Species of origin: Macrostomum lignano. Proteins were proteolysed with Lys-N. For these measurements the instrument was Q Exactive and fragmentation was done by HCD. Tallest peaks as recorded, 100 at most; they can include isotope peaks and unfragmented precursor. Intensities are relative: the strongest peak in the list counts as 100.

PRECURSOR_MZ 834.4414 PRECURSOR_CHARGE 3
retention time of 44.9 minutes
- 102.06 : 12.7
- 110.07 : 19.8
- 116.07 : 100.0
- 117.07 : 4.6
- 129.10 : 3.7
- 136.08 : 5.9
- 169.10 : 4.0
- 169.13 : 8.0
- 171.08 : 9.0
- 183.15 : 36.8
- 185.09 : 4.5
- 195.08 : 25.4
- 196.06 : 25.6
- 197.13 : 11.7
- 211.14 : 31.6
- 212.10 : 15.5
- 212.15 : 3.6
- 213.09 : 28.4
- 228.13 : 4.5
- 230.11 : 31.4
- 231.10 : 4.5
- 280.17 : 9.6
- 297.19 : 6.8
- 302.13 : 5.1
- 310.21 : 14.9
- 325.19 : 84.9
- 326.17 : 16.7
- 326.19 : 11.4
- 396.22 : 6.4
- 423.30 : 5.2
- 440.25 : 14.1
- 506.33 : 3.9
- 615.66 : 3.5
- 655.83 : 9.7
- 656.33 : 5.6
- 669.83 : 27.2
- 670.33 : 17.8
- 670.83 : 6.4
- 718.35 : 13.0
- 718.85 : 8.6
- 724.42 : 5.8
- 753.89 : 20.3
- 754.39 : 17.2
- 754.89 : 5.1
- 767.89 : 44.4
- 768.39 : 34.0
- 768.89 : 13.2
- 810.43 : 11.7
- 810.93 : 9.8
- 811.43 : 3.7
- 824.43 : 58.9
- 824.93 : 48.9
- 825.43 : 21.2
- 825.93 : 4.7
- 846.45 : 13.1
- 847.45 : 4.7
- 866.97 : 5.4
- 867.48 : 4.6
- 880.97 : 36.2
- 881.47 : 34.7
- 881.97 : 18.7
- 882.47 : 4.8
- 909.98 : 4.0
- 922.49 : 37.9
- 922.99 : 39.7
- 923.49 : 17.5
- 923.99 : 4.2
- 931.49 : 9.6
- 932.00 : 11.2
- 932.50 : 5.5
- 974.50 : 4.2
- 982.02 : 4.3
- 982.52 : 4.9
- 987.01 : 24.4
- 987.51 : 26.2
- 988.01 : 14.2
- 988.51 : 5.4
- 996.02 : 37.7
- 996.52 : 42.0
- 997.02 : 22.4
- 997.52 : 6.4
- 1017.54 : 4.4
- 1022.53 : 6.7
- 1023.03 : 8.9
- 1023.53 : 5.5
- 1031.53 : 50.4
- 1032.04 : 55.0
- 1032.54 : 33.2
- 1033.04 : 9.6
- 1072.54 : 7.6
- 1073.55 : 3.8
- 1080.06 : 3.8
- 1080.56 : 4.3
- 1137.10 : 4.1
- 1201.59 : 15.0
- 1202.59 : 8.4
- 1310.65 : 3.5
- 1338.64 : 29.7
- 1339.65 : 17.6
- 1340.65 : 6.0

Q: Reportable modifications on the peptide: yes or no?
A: No modification to report.

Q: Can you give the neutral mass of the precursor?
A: Applying (m/z − 1.00728) × 3 yields 2500.302 Da.

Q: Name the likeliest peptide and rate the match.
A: YNELRVAPEEHPVLLTEAPLNP (99%)

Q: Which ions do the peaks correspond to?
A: 116.07 y1, 325.19 y3-H2O, 824.43 b14 2+, 1032.04 b18 2+ isotope, 1031.53 b18 2+, 824.93 b14 2+ isotope, 767.89 b13 2+, 996.52 b17 2+ isotope, 922.99 b16-H2O 2+ isotope, 922.49 b16-H2O 2+, 996.02 b17 2+, 183.15 internal PL-CO, 880.97 b15 2+, 881.47 b15 2+ isotope, 768.39 b13 2+ isotope, 1032.54 b18 2+ 2nd isotope, 211.14 internal PL, 230.11 y2, 1338.64 b11, 213.09 y2-NH3, 669.83 b11 2+, 987.51 b17-H2O 2+ isotope, 987.01 b17-H2O 2+, 997.02 b17 2+ 2nd isotope, 825.43 b14 2+ 2nd isotope, 110.07 H immonium, 881.97 b15 2+ 2nd isotope, 670.33 b11 2+ isotope, 1339.65 b11 isotope, 923.49 b16-H2O 2+ 2nd isotope, 326.17 y3-NH3, 212.10 y2-H2O, 1201.59 b10, 310.21 internal PVL, 988.01 b17-H2O 2+ 2nd isotope, 440.25 y4, 768.89 b13 2+ 2nd isotope, 846.45 b7, 718.35 b12 2+, 102.06 E immonium, 197.13 internal PV, 326.19 y3-H2O isotope, 932.00 b16 2+ isotope, 1033.04 b18 2+ 3rd isotope, 931.49 b16 2+, 1023.03 b18-H2O 2+ isotope, 718.85 b12 2+ isotope, 1202.59 b10 isotope, 169.13 internal PV-CO, 1072.54 b9, 1022.53 b18-H2O 2+, 396.22 internal APLN, 997.52 b17 2+ 3rd isotope, 670.83 b11 2+ 2nd isotope, 1340.65 b11 2nd isotope, 136.08 Y immonium, 1023.53 b18-H2O 2+ 2nd isotope, 932.50 b16 2+ 2nd isotope, 988.51 b17-H2O 2+ 3rd isotope, 423.30 internal PVLL, 302.13 internal TEA, 882.47 b15 2+ 3rd isotope, 847.45 b7 isotope, 825.93 b14 2+ 3rd isotope, 117.07 y1 isotope, 228.13 internal LN, 231.10 internal TE, 1080.56 b19 2+ isotope, 923.99 b16-H2O 2+ 3rd isotope, 169.10 internal AP, 1073.55 b9 isotope, 1080.06 b19 2+, 212.15 internal PL isotope, 1310.65 a11

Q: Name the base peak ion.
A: The identity of the m/z 116.07 peak is y1: the last residue (P), charge 1+.

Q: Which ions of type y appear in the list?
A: y1, y2 and y4.

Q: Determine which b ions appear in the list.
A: b7, b9, b10, b11, b12, b13, b14, b15, b16, b17, b18 and b19.